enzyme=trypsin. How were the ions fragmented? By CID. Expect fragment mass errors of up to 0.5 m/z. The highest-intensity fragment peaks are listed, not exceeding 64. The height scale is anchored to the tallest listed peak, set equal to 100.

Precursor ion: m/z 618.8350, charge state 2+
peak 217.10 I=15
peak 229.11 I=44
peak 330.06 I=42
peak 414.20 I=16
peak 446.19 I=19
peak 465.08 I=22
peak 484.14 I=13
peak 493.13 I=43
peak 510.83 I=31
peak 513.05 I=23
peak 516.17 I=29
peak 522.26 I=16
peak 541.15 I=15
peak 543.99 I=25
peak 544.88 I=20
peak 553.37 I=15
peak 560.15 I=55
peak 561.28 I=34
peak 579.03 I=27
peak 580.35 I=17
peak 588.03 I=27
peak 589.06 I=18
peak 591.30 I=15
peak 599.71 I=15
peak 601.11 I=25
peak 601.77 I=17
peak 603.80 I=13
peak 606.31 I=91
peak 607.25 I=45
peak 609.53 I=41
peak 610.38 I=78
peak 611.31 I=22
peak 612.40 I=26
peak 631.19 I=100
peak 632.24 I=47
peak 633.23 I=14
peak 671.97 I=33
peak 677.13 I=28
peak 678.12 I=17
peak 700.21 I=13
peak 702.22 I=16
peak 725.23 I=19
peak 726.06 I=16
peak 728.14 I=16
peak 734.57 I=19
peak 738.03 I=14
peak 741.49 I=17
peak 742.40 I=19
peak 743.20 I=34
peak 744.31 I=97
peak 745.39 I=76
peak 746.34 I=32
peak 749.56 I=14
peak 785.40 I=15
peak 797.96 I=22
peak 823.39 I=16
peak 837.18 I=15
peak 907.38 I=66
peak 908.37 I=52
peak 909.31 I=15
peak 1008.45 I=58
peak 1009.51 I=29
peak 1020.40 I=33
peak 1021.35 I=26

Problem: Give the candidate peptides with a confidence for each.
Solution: TDLYIANWLK (prob. 0.99)

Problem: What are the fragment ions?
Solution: [(446.19, "y3"), (560.15, "y4"), (631.19, "y5"), (744.31, "y6"), (907.38, "y7"), (1020.40, "y8"), (510.83, "y8^2+"), (217.10, "b2"), (330.06, "b3"), (493.13, "b4"), (606.31, "b5"), (677.13, "b6"), (465.08, "a4"), (609.53, "prec-H2O^2+"), (607.25, "b5 M+1"), (632.24, "y5 M+1"), (678.12, "b6 M+1"), (1021.35, "y8 M+1")]

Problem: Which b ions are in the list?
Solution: b2, b3, b4, b5 and b6.